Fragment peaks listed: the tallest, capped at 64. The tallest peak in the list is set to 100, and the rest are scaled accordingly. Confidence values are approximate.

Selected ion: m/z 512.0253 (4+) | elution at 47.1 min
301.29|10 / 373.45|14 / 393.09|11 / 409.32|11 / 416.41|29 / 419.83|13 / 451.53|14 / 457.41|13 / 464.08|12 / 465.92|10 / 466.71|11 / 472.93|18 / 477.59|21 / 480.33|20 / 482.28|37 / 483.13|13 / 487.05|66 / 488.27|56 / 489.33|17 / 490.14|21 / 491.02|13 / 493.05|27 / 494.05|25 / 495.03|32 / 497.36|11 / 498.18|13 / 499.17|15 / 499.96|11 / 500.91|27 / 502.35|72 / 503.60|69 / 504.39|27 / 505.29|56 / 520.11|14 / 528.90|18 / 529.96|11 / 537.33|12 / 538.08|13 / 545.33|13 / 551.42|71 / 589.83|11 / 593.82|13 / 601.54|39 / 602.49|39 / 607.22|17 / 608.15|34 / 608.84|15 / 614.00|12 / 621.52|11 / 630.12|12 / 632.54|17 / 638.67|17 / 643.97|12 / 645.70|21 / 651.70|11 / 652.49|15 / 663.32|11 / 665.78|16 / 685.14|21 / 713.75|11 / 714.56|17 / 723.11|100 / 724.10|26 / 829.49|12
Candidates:
- KPYVLN[Deamidated]DLEAEASLPEKK (prob. 85%)
Bonds covered: 4 of 17 | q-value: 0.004 | Neutral mass: 2044.072 Da
Identified fragments:
487.05  y9++
551.42  y10++ +E
608.15  y11++ +L
723.11  y13++ +N[Deamidated]D
482.28  y13+++
416.41  b7++
472.93  b8++ +L
537.33  b9++ +E

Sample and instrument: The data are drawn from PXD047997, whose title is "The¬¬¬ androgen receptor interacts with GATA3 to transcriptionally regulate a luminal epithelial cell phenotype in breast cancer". Derived from Homo sapiens. Recorded for this sample: material: breast cancer cell line chromatin; extract: chromatin immunoprecipitation (RIME). Protein digestion was performed with trypsin. Mass spectrometer: LTQ Orbitrap Velos. Fragmentation method: CID. Low-resolution MS/MS; allow 0.5 m/z on fragment masses.